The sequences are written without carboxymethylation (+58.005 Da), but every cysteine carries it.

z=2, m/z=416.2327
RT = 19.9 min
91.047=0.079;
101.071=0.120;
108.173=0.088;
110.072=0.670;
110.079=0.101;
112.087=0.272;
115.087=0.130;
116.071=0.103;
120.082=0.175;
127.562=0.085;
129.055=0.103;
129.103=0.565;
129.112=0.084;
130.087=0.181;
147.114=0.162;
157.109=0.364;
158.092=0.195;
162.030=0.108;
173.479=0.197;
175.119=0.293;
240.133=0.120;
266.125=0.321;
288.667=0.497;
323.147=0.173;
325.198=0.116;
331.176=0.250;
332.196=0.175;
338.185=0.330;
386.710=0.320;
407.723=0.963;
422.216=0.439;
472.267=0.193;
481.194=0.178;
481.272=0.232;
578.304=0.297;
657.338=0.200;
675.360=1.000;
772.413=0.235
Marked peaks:
ion	m/z
imm Q	101.071
imm R-NH3	112.087
imm F	120.082
a1	129.112
y1-H2O	157.109
y1-NH3	158.092
y1	175.119
b3	325.198
y6^2+	338.185
parent-NH3^2+	407.723
b4	472.267
y5	578.304
y6	675.360
ID: RPAFQGR (near certain)
Modified residues: none; Calculated mass: 830.4511 Da; Share of listed intensity explained: 44%; Protein: Uncharacterized protein (MEDL_7520, A0A8S3QCA1); Location: 694-700; Protein's organism: Mytilus edulis; Order not fixed by the main ion series: Q5-G6

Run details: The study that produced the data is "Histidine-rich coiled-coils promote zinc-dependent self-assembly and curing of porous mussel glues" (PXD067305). In terms of species, the sample is from Mytilus edulis. The enzyme used for digestion was trypsin. Instrument for these spectra: Orbitrap Fusion.